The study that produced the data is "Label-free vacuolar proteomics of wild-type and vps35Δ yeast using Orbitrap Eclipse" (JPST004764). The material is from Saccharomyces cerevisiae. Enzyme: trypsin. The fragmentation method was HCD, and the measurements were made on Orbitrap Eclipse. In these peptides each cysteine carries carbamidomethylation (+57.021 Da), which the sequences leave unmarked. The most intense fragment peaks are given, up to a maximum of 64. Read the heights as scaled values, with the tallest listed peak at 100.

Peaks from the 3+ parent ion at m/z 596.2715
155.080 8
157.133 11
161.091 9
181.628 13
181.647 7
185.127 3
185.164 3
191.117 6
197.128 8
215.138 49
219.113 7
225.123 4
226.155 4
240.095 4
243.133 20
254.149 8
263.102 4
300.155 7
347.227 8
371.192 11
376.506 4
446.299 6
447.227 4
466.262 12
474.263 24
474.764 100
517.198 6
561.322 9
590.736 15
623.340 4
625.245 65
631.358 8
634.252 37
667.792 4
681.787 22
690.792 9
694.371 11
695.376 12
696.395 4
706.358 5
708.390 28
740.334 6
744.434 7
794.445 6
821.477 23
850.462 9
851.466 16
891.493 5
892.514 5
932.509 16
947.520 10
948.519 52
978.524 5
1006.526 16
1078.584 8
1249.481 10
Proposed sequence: DVHDGHEENFSIVFAA (prob. 85%)
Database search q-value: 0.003 | Protein: V-type proton ATPase subunit B (VMA2, P16140) | Precursor neutral mass: 1785.793 Da | Cleavage: one end was not made by the enzyme
Annotated peaks: 161.091 y2, 517.198 b9^2, 590.736 b10^2, 634.252 b11^2, 690.792 b12^2, 740.334 b13^2, 1249.481 b11-18, 625.245 b11-18^2, 681.787 b12-18^2